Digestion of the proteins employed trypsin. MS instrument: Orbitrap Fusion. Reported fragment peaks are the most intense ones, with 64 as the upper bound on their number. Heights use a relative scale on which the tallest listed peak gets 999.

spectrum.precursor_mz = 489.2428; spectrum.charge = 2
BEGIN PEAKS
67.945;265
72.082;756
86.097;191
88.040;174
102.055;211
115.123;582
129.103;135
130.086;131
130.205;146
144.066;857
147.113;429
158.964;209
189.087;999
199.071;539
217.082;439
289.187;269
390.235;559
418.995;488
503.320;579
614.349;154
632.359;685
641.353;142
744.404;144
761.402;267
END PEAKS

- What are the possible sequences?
  * DTEELTAAK - 99%

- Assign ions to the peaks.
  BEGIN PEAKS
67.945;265 ?
72.082;756 ?
86.097;191 immonium L/I
88.040;174 a1
102.055;211 immonium E
115.123;582 ?
129.103;135 y1-H2O
130.086;131 y1-NH3
130.205;146 ?
144.066;857 ?
147.113;429 y1
158.964;209 ?
189.087;999 a2
199.071;539 b2-H2O
217.082;439 b2
289.187;269 y3
390.235;559 y4
418.995;488 ?
503.320;579 y5
614.349;154 y6-H2O
632.359;685 y6
641.353;142 ?
744.404;144 ?
761.402;267 y7
END PEAKS

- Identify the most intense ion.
  The peak at m/z 189.087 is assigned to a2, which represents the first 2 residues (DT), charge 1+, minus CO.